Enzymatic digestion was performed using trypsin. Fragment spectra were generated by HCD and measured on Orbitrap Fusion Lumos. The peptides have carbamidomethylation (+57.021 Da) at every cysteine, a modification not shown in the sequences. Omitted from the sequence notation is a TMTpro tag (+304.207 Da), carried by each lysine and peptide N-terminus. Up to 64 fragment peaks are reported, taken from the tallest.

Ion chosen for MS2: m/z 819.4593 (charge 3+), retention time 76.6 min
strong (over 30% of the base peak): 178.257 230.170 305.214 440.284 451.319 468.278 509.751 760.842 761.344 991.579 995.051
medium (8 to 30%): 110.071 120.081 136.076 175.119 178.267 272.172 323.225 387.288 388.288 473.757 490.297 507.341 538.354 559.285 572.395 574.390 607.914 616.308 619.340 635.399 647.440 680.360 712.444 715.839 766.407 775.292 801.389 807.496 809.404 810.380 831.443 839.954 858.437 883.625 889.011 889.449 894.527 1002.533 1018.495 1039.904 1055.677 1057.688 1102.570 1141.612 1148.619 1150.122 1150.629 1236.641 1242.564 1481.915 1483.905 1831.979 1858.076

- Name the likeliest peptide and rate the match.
  YPDENGFDAFLKK 99%

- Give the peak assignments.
  Imm-F: 120.081
Imm-Y: 136.076
cleaved tag: 305.214
a1: 440.284
y1: 451.319
b1: 468.278
y4²⁺: 572.395
y5²⁺: 607.914
b3: 680.360
b4: 809.404
y2: 883.625
y10²⁺: 889.011
y12²⁺: 995.051
b8: 1242.564

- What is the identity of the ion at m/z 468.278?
  m/z 468.278 is due to b1, that is, the first residue (Y), charge 1+.